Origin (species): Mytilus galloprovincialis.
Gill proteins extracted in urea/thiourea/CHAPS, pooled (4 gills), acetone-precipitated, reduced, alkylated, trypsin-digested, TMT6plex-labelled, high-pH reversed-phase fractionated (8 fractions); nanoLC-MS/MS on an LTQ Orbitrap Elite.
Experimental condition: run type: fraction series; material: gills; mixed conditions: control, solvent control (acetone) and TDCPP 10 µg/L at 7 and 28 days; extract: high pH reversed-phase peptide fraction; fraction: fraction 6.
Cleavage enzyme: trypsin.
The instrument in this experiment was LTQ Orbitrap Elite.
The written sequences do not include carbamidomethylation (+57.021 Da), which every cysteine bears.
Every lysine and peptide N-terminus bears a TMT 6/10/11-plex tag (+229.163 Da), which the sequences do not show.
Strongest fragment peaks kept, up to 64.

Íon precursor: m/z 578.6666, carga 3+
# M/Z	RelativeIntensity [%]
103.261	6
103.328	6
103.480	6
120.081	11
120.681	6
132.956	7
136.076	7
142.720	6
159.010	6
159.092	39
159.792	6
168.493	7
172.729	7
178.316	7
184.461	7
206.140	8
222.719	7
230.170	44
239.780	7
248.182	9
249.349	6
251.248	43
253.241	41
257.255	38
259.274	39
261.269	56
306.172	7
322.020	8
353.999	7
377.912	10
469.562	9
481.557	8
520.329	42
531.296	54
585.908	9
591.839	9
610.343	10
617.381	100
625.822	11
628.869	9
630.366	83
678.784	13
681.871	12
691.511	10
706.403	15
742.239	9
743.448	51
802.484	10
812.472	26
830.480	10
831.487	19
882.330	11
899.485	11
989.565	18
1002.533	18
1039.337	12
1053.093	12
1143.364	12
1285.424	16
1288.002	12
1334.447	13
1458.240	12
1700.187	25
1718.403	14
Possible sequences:
- ATEVLSWTPGSK, 99%
Modifications: only the fixed ones
Molecular formula: C73[13C]8H130N16[15N]2O23
Calculated monoisotopic mass: 1732.9765 Da
Residues whose order the peaks leave open: A1-E3, W7-T8, G10-K12
Ion assignments:
520.33	y3
617.38	y4
531.30	b3
630.37	b4
743.45	b5
830.48	b6
812.47	b6-H2O
802.48	a6
159.09	immonium W
230.17	intact tag